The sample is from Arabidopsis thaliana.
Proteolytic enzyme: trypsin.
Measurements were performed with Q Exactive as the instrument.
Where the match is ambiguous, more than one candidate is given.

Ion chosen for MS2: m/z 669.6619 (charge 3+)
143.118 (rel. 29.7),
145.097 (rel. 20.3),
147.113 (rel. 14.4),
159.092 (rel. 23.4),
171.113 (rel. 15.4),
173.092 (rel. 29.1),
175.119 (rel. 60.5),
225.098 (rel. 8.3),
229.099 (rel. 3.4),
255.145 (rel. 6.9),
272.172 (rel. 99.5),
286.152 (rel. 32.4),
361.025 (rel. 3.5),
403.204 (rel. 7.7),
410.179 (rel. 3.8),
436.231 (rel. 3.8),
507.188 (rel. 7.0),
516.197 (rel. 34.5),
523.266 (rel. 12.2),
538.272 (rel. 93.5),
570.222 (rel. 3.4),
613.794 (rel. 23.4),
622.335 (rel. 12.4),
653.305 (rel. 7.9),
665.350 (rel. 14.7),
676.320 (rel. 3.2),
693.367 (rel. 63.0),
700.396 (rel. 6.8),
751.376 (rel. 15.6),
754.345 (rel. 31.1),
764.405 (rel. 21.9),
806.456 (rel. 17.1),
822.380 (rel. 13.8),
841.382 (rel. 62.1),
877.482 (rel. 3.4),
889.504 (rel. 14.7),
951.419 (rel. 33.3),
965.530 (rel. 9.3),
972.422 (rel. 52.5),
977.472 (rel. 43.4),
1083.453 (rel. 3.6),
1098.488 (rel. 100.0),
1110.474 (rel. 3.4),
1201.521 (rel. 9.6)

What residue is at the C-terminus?
R = arginine.

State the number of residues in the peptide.
The peptide has 19 residues.

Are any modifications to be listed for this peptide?
No reportable modification.

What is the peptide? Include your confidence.
AVLSHGGAITQMSTDHEPR, almost certain, 99%

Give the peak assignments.
ion	m/z
y2	272.172
y4	538.272
b8	693.367
y7	841.382
y1	175.119
y8	972.422
y6	754.345
a2	143.118
b9	806.456
b2	171.113
b10-H2O	889.504
b7	622.335
y10	1201.521
internal SH	225.098
y5	653.305
y2-NH3	255.145
y9-NH3	1083.453

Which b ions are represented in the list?
b2, b7, b8 and b9.